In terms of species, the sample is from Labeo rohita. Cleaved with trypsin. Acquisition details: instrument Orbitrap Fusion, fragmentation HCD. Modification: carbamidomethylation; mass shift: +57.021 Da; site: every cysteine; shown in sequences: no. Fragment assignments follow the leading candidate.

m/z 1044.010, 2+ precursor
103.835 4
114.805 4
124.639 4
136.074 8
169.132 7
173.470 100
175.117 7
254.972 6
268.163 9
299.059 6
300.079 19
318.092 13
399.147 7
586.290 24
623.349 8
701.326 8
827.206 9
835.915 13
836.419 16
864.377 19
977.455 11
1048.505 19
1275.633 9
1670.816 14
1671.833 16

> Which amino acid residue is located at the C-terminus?
R (arginine).

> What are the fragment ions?
y1 +R 175.117 | y5 586.290 | y6 +D 701.326 | y7 +Y 864.377 | y8 +I 977.455 | y9 +A 1048.505 | y11 +NL 1275.633 | y15 1670.816 | y15²⁺ 835.915 | b3 +DDS 318.092 | b3-H2O 300.079 | b4-H2O 399.147 | int PVA 268.163 | int PVAQNL 623.349 | imm. Y 136.074 | y15²⁺ iso1 836.419 | y15 iso1 1671.833

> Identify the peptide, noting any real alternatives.
DDSVPVAQNLAIYDGPEQR [very high]

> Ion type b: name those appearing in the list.
b3.

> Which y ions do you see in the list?
y1, y5, y6, y7, y8, y9, y11 and y15.

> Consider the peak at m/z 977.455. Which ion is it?
m/z: 977.455 | Ion: y8 | Description: the last 8 residues (IYDGPEQR), charge 1+

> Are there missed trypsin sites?
No site was missed.